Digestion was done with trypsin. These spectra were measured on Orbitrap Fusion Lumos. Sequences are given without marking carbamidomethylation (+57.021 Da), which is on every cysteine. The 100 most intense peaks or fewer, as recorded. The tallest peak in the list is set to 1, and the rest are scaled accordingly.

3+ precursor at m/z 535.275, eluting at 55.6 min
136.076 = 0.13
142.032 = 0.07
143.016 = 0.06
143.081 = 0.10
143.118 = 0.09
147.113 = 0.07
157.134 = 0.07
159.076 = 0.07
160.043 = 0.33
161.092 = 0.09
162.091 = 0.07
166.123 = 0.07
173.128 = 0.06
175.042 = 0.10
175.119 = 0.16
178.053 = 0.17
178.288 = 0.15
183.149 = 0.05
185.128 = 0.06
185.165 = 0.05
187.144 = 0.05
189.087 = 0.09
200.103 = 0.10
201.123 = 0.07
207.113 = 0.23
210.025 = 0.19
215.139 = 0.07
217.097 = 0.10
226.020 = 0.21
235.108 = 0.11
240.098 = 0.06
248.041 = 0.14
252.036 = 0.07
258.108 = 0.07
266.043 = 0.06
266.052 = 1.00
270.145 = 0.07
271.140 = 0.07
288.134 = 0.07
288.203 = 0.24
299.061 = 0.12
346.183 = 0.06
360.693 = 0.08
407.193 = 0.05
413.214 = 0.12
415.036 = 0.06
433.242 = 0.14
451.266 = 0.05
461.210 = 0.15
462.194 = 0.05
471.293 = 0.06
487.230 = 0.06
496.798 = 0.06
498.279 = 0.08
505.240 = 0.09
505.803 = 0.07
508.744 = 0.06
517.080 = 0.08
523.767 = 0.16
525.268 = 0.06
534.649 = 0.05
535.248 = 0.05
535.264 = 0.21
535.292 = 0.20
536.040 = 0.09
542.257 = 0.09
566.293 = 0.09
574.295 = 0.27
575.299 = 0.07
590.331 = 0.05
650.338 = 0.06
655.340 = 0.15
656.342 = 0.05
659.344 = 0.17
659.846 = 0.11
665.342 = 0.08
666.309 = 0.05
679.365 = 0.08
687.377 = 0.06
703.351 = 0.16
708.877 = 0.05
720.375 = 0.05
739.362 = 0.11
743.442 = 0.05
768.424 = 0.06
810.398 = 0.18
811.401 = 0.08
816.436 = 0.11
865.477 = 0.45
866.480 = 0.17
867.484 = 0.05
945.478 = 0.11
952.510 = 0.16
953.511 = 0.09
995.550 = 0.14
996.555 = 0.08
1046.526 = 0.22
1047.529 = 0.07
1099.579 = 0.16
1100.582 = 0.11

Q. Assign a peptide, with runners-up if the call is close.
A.
#1 FSAAQFSPLLEHEK | 99%

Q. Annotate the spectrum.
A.
| m/z | ion |
|---|---|
| 147.113 | y(1) |
| 413.214 | y(3) |
| 207.113 | y(3)^2 |
| 542.257 | y(4) |
| 655.340 | y(5) |
| 768.424 | y(6) |
| 865.477 | y(7) |
| 433.242 | y(7)^2 |
| 952.510 | y(8) |
| 1099.579 | y(9) |
| 235.108 | b(2) |
| 505.240 | b(5) |
| 217.097 | b(2)-18 |
| 288.134 | b(3)-18 |
| 487.230 | b(5)-18 |
| 271.140 | int(AAQ) |
| 590.331 | int(PLLEH) |
| 656.342 | y(5) isotope |
| 866.480 | y(7) isotope |
| 867.484 | y(7) 2nd isotope |
| 953.511 | y(8) isotope |
| 1100.582 | y(9) isotope |

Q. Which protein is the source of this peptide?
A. Uncharacterized protein YciW (yciW, P76035), residues 333 to 346.

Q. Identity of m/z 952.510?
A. The signal at m/z 952.510 is annotated y(8): the last 8 residues (SPLLEHEK), charge 1+.

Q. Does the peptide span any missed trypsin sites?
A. Count: 0.

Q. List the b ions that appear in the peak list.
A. b2 and b5.